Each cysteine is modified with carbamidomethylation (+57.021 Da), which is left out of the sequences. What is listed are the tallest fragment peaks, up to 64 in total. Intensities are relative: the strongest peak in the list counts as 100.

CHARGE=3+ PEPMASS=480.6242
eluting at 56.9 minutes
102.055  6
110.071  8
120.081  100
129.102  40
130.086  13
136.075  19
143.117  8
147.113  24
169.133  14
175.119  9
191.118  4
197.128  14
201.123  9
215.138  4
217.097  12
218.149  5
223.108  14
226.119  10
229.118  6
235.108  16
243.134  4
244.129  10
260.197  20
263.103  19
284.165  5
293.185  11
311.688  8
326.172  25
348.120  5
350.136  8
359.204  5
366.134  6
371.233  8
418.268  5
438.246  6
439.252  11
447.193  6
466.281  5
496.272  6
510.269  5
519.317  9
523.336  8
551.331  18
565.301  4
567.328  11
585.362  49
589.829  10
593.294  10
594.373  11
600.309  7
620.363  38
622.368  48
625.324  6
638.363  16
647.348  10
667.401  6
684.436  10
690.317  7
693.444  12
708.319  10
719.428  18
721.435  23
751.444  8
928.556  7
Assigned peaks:
y1 +K	147.113
y2 +A	218.149
y4 +SL	418.268
y5 +T	519.317
y6 +T	620.363
y7 +V	719.428
b4	438.246
b5 +L	551.331
b6 +A	622.368
b6^2	311.688
b7 +V	721.435
y1-18	129.102
y1-17	130.086
y2-17	201.123
a5	523.336
a6	594.373
a7	693.444
Match: RPPSLAVVTTSLAK
Confidence in the match: almost certain, 99%
Modifications: none
Calculated mass: 1438.8508 Da
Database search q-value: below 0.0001
Species: Toxoplasma gondii
Measured neutral mass: 1438.851 Da

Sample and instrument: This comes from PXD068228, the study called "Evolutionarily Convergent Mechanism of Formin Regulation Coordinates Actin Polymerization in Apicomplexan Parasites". The sample is from Toxoplasma gondii ME49. Experimental condition: strain: ME49; extract: in-gel tryptic digest. Proteins were proteolysed with trypsin. The measurements were made on Orbitrap Eclipse.